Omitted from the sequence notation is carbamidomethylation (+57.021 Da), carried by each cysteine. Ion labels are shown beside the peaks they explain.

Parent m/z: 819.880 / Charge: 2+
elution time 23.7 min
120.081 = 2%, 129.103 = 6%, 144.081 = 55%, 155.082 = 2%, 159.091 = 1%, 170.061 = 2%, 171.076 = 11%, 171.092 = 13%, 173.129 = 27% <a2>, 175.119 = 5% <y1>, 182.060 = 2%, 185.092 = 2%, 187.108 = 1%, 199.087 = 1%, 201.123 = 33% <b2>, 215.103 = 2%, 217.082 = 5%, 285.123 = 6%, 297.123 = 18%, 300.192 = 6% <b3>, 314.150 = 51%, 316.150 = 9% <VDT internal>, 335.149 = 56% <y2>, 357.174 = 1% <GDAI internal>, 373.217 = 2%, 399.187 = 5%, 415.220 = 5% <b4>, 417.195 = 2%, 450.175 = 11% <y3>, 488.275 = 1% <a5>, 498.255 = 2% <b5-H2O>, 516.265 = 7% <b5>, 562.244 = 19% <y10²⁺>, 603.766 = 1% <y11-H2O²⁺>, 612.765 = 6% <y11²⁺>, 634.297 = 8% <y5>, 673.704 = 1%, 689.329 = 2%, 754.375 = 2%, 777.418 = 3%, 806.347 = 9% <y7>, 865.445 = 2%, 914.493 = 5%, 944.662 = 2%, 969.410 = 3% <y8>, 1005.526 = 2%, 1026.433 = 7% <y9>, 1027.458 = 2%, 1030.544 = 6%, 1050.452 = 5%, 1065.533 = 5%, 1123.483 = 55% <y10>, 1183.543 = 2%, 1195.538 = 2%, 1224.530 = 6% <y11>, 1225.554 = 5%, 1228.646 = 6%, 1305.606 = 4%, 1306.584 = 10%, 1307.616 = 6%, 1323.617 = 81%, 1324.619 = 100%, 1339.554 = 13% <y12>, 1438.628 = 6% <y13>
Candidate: TVVDTPGYGDAIN[+0.9840]CR
Assignment confidence: 0.90
PTMs: deamidation on N13
Elemental formula: C68H107N19O26S
Monoisotopic mass: 1637.7355 Da
Cleavages seen: 11 of 14
Residues whose order the peaks leave open: T1-V2, G9-D10, A11-I12

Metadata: Sample origin: Homo sapiens. Conditions of this sample: run type: fraction series; strain: Hep3B; material: cells; health: hepatocellular carcinoma; method: Q Exactive, data-dependent LC-MS/MS; fraction: fraction 20. Fragmentation used: HCD.